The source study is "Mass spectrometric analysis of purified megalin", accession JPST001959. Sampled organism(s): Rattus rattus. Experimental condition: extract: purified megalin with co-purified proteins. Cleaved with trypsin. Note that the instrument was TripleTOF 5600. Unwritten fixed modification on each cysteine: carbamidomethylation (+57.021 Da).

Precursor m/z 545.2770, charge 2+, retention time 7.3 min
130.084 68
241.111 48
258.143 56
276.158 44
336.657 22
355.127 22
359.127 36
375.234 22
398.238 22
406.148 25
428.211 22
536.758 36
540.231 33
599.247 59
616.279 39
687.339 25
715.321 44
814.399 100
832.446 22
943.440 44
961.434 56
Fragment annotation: y2 at 276.158; y8 at 961.434; b2 at 258.143; b6 at 715.321; b7 at 814.399; b8 at 943.440; y1-NH3 at 130.084; p-NH3(2+) at 536.758; int. NDVV at 428.211
Assignment: KEENDVVEK
How sure: 95%
Precursor mass error: +4.1 ppm | Cleavages seen: 5 of 8